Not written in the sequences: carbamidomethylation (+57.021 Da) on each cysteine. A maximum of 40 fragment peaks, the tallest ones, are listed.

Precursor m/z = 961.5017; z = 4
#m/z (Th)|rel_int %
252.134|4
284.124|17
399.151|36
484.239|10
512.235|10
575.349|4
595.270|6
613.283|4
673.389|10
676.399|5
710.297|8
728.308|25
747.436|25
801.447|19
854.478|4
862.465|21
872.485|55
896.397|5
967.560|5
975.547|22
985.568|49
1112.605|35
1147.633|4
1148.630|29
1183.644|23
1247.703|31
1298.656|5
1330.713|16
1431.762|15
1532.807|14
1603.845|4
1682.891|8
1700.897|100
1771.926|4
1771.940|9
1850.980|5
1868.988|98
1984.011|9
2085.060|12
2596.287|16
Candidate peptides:
1) KGSITSVQAIYVPADDLTDPAPATTFAHLDATTVLSR	firm
Mods: none
Molecular formula: C170H272N44O57
Bond coverage: 22 of 36
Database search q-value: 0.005
Source protein: ATP synthase F(1) complex subunit beta, mitochondrial (ATP5F1B, P06576)
Position in protein: 351-387
Taxon: Homo sapiens
Neutral mass: 3841.978 Da
Labelled peaks: 575.349 y5+; 676.399 y6+; 747.436 y7+; 862.465 y8+; 975.547 y9+; 1112.605 y10+; 1183.644 y11+; 1330.713 y12+; 1431.762 y13+; 1532.807 y14+; 1603.845 y15+; 1700.897 y16+; 1771.940 y17+; 1868.988 y18+; 1984.011 y19+; 2085.060 y20+; 2596.287 y25+; 1298.656 y25++; 673.389 b7+; 801.447 b8+; 872.485 b9+; 985.568 b10+; 1148.630 b11+; 1247.703 b12+; 1682.891 y16-H2O+; 1850.980 y18-H2O+; 854.478 b9-H2O+; 967.560 b10-H2O+; 284.124 PAD internal; 399.151 PADD internal; 512.235 PADDL internal; 613.283 PADDLT internal

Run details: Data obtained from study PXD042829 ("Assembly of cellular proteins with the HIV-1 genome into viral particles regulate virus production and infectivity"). Sample organism: Homo sapiens. Experimental condition: strain: SupT1; material: Flag immunoprecipitate from cell lysate. Proteolysis: trypsin. Instrument of acquisition: Q Exactive. Where isotope peaks gave a fragment's charge, it was converted to its singly charged m/z.